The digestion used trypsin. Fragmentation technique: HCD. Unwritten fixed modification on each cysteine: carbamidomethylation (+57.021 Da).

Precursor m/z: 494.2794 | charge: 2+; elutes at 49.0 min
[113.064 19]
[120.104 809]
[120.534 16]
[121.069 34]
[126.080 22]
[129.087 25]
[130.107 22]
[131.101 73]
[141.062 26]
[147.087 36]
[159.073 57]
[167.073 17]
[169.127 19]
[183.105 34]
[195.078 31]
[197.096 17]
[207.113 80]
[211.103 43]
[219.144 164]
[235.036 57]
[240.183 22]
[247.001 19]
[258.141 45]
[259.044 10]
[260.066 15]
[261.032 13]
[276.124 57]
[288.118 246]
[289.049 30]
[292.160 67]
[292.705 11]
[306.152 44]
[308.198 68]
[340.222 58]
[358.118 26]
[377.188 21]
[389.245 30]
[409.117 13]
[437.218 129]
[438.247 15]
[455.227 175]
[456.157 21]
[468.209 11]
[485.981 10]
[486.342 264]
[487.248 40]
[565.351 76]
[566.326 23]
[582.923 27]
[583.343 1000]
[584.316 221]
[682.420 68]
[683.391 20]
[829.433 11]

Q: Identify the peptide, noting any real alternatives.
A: ASFVPPLEK (99%)

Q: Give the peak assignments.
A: 389.245 y3; 583.343 y5; 682.420 y6; 159.073 b2; 306.152 b3; 258.141 y2-H2O; 565.351 y5-H2O; 566.326 y5-NH3; 141.062 b2-H2O; 308.198 int PPL

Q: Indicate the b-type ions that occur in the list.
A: b2 and b3.

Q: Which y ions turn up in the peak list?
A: y3, y5 and y6.

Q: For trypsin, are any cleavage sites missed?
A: No site was missed.

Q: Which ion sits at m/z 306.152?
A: m/z 306.152 is identified as b3, representing the first 3 residues (ASF), charge 1+.